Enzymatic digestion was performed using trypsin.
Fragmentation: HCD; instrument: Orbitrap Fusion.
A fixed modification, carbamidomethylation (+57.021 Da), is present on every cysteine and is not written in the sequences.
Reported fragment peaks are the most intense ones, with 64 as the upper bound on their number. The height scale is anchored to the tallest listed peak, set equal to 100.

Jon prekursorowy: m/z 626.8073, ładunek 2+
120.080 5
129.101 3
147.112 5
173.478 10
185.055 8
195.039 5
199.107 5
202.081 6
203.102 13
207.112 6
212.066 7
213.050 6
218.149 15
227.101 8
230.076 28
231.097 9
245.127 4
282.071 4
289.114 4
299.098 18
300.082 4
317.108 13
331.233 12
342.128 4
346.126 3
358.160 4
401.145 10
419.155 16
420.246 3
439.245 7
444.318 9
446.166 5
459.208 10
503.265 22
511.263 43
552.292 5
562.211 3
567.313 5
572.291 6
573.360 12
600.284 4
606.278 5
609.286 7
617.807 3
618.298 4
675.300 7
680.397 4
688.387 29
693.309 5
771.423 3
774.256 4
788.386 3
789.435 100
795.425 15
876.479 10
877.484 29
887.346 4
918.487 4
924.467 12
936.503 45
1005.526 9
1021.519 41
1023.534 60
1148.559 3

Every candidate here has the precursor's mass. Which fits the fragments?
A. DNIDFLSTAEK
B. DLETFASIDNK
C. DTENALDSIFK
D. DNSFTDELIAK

Candidate D, DNSFTDELIAK.

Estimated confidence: confident
Peak assignments: 789.435 = y7 | 1023.534 = y9 | 936.503 = y8 | 688.387 = y6 | 230.076 = b2 | 503.265 = y9-H2O^2 | 299.098 = b3-H2O | 218.149 = y2 | 317.108 = b3 | 573.360 = y5 | 331.233 = y3 | 459.208 = internal-TDEL | 1005.526 = y9-H2O | 444.318 = y4 | 212.066 = b2-H2O | 213.050 = b2-NH3 | 202.081 = a2 | 147.112 = y1 | 120.080 = Imm-F | 446.166 = b4-H2O | 289.114 = a3 | 918.487 = y8-H2O | 358.160 = internal-DEL | 618.298 = prec-NH3^2 | 300.082 = b3-NH3 | 771.423 = y7-H2O | 129.101 = y1-H2O | 346.126 = internal-TDE